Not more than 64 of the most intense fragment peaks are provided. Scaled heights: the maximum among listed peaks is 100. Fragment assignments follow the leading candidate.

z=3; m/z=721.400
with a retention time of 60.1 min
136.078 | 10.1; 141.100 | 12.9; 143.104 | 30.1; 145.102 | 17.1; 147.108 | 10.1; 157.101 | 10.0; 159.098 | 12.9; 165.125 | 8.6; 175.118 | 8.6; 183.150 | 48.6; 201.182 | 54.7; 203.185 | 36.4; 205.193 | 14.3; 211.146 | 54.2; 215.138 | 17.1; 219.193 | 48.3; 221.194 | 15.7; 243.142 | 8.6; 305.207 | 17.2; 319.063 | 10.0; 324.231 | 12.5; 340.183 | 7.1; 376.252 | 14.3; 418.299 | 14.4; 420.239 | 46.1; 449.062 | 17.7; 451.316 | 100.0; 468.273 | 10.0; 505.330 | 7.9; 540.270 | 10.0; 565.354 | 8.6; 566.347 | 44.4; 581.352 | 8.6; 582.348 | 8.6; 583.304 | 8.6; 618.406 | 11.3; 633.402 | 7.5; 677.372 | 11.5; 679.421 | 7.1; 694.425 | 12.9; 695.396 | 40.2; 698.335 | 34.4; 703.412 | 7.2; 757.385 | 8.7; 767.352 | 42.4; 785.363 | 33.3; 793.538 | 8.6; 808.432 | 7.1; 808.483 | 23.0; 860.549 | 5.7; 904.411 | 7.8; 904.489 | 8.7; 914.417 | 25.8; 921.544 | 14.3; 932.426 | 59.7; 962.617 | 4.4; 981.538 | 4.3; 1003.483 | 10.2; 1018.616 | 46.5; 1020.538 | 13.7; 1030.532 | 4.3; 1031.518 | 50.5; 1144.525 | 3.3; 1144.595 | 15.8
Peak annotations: 136.078 [imm Y], 183.150 [internal LP-28], 211.146 [internal LP], 324.231 [internal LPL], 420.239 [b1], 451.316 [y1], 566.347 [y2], 583.304 [b2], 677.372 [y3-18], 695.396 [y3], 698.335 [b3], 767.352 [b4-18], 785.363 [b4], 808.483 [y4], 914.417 [b5-18], 921.544 [y5], 932.426 [b5], 1018.616 [y6], 1031.518 [b6], 1144.595 [b7]
Best match: [+304.2054]-DYDSFVLPLLEDK[+304.2054] (0.99)
Modified residues: an iTRAQ 8-plex tag on the N-terminus and an iTRAQ 8-plex tag on K13; Formula: C86[13C]14H156N20[15N]2O30; Share of listed intensity explained: 56%; Backbone bonds with an ion: 12 of 12; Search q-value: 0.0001; Measured neutral mass: 2161.178 Da

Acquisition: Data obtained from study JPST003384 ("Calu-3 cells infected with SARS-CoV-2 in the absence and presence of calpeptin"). Sample organism: Homo sapiens. Cleaved with trypsin. The peptides were measured on TripleTOF 5600.